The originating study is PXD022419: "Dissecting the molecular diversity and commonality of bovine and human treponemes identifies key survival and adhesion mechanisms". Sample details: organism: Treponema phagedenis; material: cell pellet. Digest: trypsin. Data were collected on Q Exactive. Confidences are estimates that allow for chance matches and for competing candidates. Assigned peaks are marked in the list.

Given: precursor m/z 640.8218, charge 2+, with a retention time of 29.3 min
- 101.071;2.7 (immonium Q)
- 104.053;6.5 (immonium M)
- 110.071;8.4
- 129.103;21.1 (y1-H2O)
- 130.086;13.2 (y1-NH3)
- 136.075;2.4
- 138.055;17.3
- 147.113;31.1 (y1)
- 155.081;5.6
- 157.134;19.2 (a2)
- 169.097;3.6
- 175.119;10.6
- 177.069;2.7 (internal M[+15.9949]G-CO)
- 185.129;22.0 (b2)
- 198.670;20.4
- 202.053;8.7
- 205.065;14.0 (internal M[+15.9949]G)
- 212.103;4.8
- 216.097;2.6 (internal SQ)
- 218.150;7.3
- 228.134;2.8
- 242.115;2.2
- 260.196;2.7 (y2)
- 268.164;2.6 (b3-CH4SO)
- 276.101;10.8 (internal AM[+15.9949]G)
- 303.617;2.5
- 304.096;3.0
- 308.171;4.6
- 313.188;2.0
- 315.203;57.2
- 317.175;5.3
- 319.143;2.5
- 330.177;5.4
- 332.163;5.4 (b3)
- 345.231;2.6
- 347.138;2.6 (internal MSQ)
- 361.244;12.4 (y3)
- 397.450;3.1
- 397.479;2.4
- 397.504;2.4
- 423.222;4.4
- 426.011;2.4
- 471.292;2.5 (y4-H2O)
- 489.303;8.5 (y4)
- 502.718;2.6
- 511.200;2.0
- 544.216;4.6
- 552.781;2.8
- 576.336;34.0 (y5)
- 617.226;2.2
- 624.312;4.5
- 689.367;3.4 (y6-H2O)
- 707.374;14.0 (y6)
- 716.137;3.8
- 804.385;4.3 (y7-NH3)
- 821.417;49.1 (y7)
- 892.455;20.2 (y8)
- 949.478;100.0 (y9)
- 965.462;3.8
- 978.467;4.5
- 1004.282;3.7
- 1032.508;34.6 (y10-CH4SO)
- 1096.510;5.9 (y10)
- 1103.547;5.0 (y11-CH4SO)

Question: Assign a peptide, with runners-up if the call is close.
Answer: IAM[+15.9949]GANMSQTIK
ID confidence: 0.99

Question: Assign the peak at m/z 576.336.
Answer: At m/z 576.336: y5, corresponding to the last 5 residues (SQTIK), charge 1+.

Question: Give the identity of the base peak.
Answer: m/z 949.478 is assigned as y9, that is, the last 9 residues (GANMSQTIK), charge 1+.